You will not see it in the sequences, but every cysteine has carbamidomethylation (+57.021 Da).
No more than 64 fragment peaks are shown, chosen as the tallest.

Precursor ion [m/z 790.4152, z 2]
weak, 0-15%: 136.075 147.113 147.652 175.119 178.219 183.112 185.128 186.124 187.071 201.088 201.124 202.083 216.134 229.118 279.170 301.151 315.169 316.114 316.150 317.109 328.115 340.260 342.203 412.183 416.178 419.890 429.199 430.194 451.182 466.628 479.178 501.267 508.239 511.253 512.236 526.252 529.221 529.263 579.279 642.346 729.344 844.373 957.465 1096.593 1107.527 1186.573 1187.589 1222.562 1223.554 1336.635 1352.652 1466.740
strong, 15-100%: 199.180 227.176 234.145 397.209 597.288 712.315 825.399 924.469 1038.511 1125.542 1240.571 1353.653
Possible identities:
- ILLN(deam)SNVIDAEYSK | 0.99
Bonds covered: 13 of 13
Protein match: Hypothetical lipoprotein (Fjoh_1394, A5FK45)
Taxon: Flavobacterium johnsoniae
Precursor neutral mass: 1578.816 Da
Order not fixed by the main ion series: none
Identified fragments: 147.113 (y1+), 234.145 (y2+), 397.209 (y3+), 526.252 (y4+), 597.288 (y5+), 712.315 (y6+), 825.399 (y7+), 924.469 (y8+), 1038.511 (y9+), 1125.542 (y10+), 1240.571 (y11+), 1353.653 (y12+), 1466.740 (y13+), 227.176 (b2+), 340.260 (b3+), 216.134 (y2-H2O+), 508.239 (y4-H2O+), 579.279 (y5-H2O+), 1107.527 (y10-H2O+), 1222.562 (y11-H2O+), 1223.554 (y11-NH3+), 1336.635 (y12-NH3+), 199.180 (a2+), 187.071 (internal DA), 201.088 (internal AE), 201.124 (internal LN(deam)-CO), 202.083 (internal SN), 229.118 (internal LN(deam)), 301.151 (internal SNV), 316.114 (internal DAE), 316.150 (internal LN(deam)S), 317.109 (internal N(deam)SN), 342.203 (internal LLN(deam)), 416.178 (internal N(deam)SNV), 429.199 (internal IDAE), 430.194 (internal LN(deam)SN), 451.182 (internal AEYS), 479.178 (internal DAEY), 136.075 (Imm-Y)

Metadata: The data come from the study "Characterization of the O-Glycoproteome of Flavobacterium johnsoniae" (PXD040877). The sample under study is from Flavobacterium johnsoniae UW101. Conditions of this sample: strain: UW101; extract: SDS-PAGE gel bands, trypsin digest. The proteins underwent trypsin digestion. Spectra from Orbitrap Fusion Lumos.